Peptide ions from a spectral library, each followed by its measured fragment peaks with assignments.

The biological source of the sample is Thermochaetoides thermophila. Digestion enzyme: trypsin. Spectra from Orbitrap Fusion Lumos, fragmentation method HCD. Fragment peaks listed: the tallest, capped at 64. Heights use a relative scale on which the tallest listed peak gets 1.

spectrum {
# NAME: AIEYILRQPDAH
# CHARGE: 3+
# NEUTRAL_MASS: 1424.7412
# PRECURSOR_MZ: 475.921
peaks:
(185.119;0.04);
(185.128;0.56) = b2;
(209.103;0.19) = y2-H2O;
(215.139;0.08) = IE-CO internal;
(227.114;1.00) = y2;
(243.133;0.08) = IE internal;
(247.108;0.12);
(249.159;0.11) = YI-CO internal;
(265.118;0.40) = EY-CO internal;
(275.102;0.04) = EY-H2O internal;
(277.155;0.04) = YI internal;
(293.113;0.31) = EY internal;
(314.171;0.08) = b3;
(342.140;0.06) = y3;
(362.180;0.07) = y6²⁺;
(388.186;0.08) = IEY-H2O internal;
(406.198;0.07) = IEY internal;
(410.209;0.04) = y7-NH3²⁺;
(418.722;0.16) = y7²⁺;
(439.193;0.22) = y4;
(466.260;0.04) = y8-H2O²⁺;
(497.247;0.06) = RQPD internal;
(533.793;0.05);
(546.340;0.05) = YILR internal;
(547.789;0.06) = y9-H2O²⁺;
(549.239;0.05) = y5-H2O;
(550.226;0.09) = y5-NH3;
(556.796;0.49) = y9²⁺;
(556.843;0.04);
(586.295;0.03);
(598.315;0.04);
(603.804;0.04);
(610.330;0.11);
(612.312;0.32) = y10-H2O²⁺;
(621.317;0.93) = y10²⁺;
(621.760;0.03);
(657.368;0.04);
(675.383;0.18);
(677.859;0.06) = y11²⁺;
(681.367;0.08);
(699.378;0.04);
(706.328;0.04) = y6-NH3;
(723.352;0.23) = y6;
(723.415;0.11);
(775.449;0.05);
(785.431;0.06);
(794.451;0.10);
(803.440;0.15);
(819.413;0.05) = y7-NH3;
(836.436;0.39) = y7;
(886.477;0.40);
(931.515;0.03) = y8-H2O;
(943.535;0.04);
(949.519;0.25) = y8;
(957.514;0.20);
(997.509;0.25);
(1010.875;0.03);
(1015.519;0.97);
(1058.563;0.06);
(1068.544;0.10);
(1086.556;0.61);
(1104.568;0.04);
(1112.584;0.06) = y9;
(1128.598;0.04)
}
Posterior probability: 99%

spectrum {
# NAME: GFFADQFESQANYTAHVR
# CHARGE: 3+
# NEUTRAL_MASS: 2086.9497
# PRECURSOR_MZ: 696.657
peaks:
(187.071;0.07) = AD internal;
(187.143;0.10);
(191.117;0.22) = FA-CO internal;
(205.096;0.42) = b2;
(216.097;0.12) = SQ internal;
(219.112;0.24) = FA internal;
(231.112;0.09);
(244.092;0.36) = DQ internal;
(248.139;0.06) = QF-CO internal;
(249.123;0.09) = FE-CO internal;
(267.148;0.06);
(274.187;0.19) = y2;
(276.134;0.06) = QF internal;
(277.118;0.15) = FE internal;
(307.144;0.20);
(315.129;0.21) = ADQ internal;
(334.139;0.20) = FAD internal;
(351.166;0.07);
(352.165;0.40) = b3;
(364.150;0.06) = FES internal;
(391.161;0.11) = DQF internal;
(411.246;0.31) = y3;
(423.202;0.06) = b4;
(458.272;0.13);
(462.198;0.16) = FADQ internal;
(482.283;0.36) = y4;
(520.205;0.08) = DQFE internal;
(565.271;0.07) = y10-NH3²⁺;
(573.786;0.21) = y10²⁺;
(583.331;0.63) = y5;
(591.242;0.07);
(609.269;0.08);
(623.273;0.12);
(629.303;0.06) = y11-H2O²⁺;
(631.777;0.12);
(632.277;0.30);
(638.306;0.13) = y11²⁺;
(674.310;0.07);
(687.320;0.26);
(703.328;0.08) = y12-NH3²⁺;
(711.841;0.29) = y12²⁺;
(746.394;0.43) = y6;
(758.354;0.06);
(766.864;0.17) = y13-H2O²⁺;
(767.359;0.23) = y13-NH3²⁺;
(771.400;0.11);
(775.871;0.11) = y13²⁺;
(824.873;0.08) = y14-NH3²⁺;
(833.384;0.32) = y14²⁺;
(843.409;0.09) = y7-NH3;
(860.436;0.77) = y7;
(868.903;0.37) = y15²⁺;
(914.448;0.09) = y8-NH3;
(931.474;1.00) = y8;
(933.927;0.08) = y16-NH3²⁺;
(942.437;0.24) = y16²⁺;
(1042.508;0.11) = y9-NH3;
(1059.532;0.39) = y9;
(1129.540;0.18) = y10-NH3;
(1146.564;0.95) = y10;
(1257.595;0.07) = y11-H2O;
(1258.583;0.10) = y11-NH3;
(1275.607;0.56) = y11;
(1422.675;0.28) = y12
}
Posterior probability: 99%

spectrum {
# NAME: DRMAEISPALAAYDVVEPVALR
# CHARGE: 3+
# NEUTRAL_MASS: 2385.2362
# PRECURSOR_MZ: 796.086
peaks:
(183.149;0.05);
(207.113;0.07);
(268.165;0.06) = PVA internal;
(279.097;0.15) = YD internal;
(282.181;0.08) = PAL internal;
(283.144;0.16);
(288.203;0.05) = y2;
(311.139;0.11);
(350.134;0.10) = AYD internal;
(353.219;0.06) = PALA internal;
(359.240;0.05) = y3;
(371.229;0.05);
(386.189;0.04);
(393.184;0.05) = b7-H2O²⁺;
(421.173;0.09) = AAYD internal;
(440.251;0.06);
(441.709;0.07) = b8-H2O²⁺;
(442.266;0.04);
(450.717;0.10) = b8²⁺;
(486.234;0.23) = b9²⁺;
(521.752;0.09);
(528.779;0.07);
(542.776;0.22) = b10²⁺;
(555.361;0.70) = y5;
(557.270;0.05);
(564.297;0.08);
(569.285;0.05) = b11-H2O²⁺;
(578.294;0.26) = b11²⁺;
(603.255;0.11) = b5;
(613.810;0.10) = b12²⁺;
(666.390;0.05) = y6-H2O;
(684.404;0.51) = y6;
(702.346;0.07);
(716.339;0.25) = b6;
(747.379;0.04);
(783.472;1.00) = y7;
(785.360;0.24) = b7-H2O;
(789.368;0.04);
(791.383;0.08);
(791.883;0.17);
(803.370;0.40) = b7;
(870.434;0.05);
(882.541;0.37) = y8;
(884.527;0.14);
(943.466;0.08) = a9;
(967.468;0.04);
(971.461;0.73) = b9;
(997.566;0.67) = y9;
(1010.700;0.05);
(1042.511;0.08);
(1056.552;0.08) = a10;
(1084.545;0.36) = b10;
(1093.665;0.10);
(1094.664;0.23);
(1095.666;0.25);
(1127.588;0.05) = y21-NH3²⁺;
(1155.582;0.22) = b11;
(1160.629;0.55) = y10;
(1173.754;0.05);
(1198.627;0.10) = a12;
(1226.619;0.31) = b12;
(1231.665;0.21) = y11;
(1302.706;0.11) = y12;
(1504.708;0.21) = b14
}
Posterior probability: 99%

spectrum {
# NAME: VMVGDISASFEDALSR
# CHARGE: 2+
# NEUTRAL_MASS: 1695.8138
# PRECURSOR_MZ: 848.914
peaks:
(201.123;0.03) = IS internal;
(203.121;0.40) = a2;
(214.090;0.01);
(231.116;0.44) = b2;
(240.134;0.02);
(245.124;0.01) = y2-NH3;
(258.145;0.02);
(262.151;0.04) = y2;
(271.184;0.01);
(272.124;0.17) = VGD internal;
(285.163;0.01);
(286.140;0.02) = GDI internal;
(288.137;0.02) = MVG internal;
(299.179;0.01);
(330.185;0.04) = b3;
(355.161;0.01);
(357.213;0.06);
(373.172;0.01) = GDIS internal;
(375.235;0.03) = y3;
(385.154;0.01);
(385.209;0.04) = VGDI internal;
(387.206;0.01) = b4;
(403.165;0.07) = MVGD internal;
(412.183;0.01);
(417.181;0.01);
(423.223;0.01);
(426.235;0.01);
(439.255;0.01);
(440.251;0.02);
(446.272;0.18) = y4;
(454.230;0.01);
(456.228;0.01);
(472.240;0.02);
(484.222;0.03) = b5-H2O;
(484.276;0.01);
(488.254;0.03);
(502.233;0.08) = b5;
(516.248;0.05);
(561.299;0.08) = y5;
(570.295;0.02);
(587.322;0.03) = a6;
(615.317;0.01) = b6;
(690.341;0.07) = y6;
(837.409;0.14) = y7;
(906.430;0.01) = y8-H2O;
(924.442;0.37) = y8;
(977.464;0.01) = y9-H2O;
(995.478;0.33) = y9;
(1064.500;0.06) = y10-H2O;
(1082.510;1.00) = y10;
(1177.583;0.02) = y11-H2O;
(1195.594;0.27) = y11;
(1310.620;0.14) = y12;
(1349.630;0.03) = y13-H2O;
(1367.641;0.54) = y13;
(1448.696;0.02) = y14-H2O;
(1466.709;0.28) = y14
}
Posterior probability: 99%

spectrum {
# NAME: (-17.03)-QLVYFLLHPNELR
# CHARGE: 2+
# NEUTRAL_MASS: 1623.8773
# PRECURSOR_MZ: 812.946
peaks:
(288.203;0.50) = y2;
(289.744;0.30);
(487.256;0.85) = b4;
(628.340;1.00) = y5;
(634.322;0.69) = b5;
(670.211;0.38);
(684.352;0.38);
(765.401;0.72) = y6;
(865.957;0.47);
(878.481;1.00) = y7;
(981.817;0.52);
(991.569;0.63) = y8;
(1239.708;0.43);
(1284.645;0.45)
}
Posterior probability: 99%